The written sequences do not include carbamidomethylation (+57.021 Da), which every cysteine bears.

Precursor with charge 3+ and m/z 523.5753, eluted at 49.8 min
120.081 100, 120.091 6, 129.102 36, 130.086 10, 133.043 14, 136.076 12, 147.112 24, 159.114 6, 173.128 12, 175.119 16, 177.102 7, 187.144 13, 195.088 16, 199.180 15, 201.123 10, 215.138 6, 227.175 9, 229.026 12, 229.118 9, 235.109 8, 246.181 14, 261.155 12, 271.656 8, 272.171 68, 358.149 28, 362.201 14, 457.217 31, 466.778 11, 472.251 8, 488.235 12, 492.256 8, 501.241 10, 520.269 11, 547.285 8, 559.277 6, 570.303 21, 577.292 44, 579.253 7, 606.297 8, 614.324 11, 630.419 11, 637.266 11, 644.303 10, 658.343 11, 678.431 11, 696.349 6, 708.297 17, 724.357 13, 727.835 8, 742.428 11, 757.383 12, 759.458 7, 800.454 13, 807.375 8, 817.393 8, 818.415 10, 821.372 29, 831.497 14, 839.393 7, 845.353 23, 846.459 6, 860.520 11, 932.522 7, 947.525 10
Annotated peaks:
147.112  y1 +K
261.155  y2 +N
362.201  y3 +T
520.269  y5 +SA
577.292  y6 +G
724.357  y7 +F
839.393  y8 +D
606.297  y11(2+) +VLC
195.088  b2 +GH
358.149  b3 +Y
457.217  b4 +V
229.118  b4(2+)
570.303  b5 +L
845.353  b7 +CD
129.102  y1-H2O
130.086  y1-NH3
559.277  y6-H2O
821.372  y8-H2O
120.081  imm. F
133.043  imm. C(cam)
136.076  imm. Y
Likeliest peptide: GHYVLCDFGSATNK
Estimated probability: 99%
Lower-ranked matches: none close
Chemical formula: C68H101N19O22S
Calculated monoisotopic mass: 1567.7089 Da
Matched intensity: 49%
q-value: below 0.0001
Protein match: AP2-associated protein kinase 1 (AAK1, Q2M2I8)
Position in protein: 188-201
Stretches of unproven order: G1-H2, S10-A11

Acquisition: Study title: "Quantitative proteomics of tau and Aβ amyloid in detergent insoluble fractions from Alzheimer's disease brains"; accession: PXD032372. Biological source: Homo sapiens. Recorded for this sample: material: frontal cortex; clinical group: Alzheimer's disease. Enzymatic digestion was performed using trypsin. The instrument was Orbitrap Eclipse, and the fragmentation method was HCD.